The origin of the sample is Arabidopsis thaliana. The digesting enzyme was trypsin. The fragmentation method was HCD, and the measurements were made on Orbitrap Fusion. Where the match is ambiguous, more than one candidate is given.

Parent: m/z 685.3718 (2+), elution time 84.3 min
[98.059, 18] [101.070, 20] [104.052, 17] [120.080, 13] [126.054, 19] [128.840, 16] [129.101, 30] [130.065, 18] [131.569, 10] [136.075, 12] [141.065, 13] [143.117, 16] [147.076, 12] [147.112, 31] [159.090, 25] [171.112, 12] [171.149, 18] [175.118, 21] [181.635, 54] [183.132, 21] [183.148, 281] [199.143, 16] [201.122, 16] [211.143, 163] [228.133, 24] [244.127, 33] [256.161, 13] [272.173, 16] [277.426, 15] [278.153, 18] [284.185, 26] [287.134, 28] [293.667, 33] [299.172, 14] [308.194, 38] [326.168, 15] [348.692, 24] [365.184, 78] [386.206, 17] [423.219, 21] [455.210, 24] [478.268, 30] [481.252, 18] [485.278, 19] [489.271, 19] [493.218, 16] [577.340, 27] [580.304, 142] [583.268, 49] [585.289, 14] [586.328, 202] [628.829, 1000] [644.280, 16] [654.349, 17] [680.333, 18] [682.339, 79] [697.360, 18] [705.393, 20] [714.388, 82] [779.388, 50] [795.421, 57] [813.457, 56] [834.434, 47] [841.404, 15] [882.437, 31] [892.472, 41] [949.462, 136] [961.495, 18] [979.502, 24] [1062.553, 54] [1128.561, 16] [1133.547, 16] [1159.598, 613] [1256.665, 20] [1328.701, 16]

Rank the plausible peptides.
LPPIDEQVISMK 0.99

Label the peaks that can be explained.
101.070  imm(Q)
104.052  imm(M)
129.101  y1-H2O+
147.112  y1+
183.148  a2+
201.122  internal IS
211.143  b2+
228.133  internal QV
278.153  y2+
308.194  b3+
326.168  internal PID
365.184  y3+
423.219  internal PPID
455.210  internal PIDE
478.268  y4+
577.340  y5+
580.304  y10++
583.268  internal PIDEQ
628.829  y11++
682.339  internal PIDEQV
705.393  y6+
834.434  y7+
892.472  b8+
949.462  y8+
1062.553  y9+
1159.598  y10+
1256.665  y11+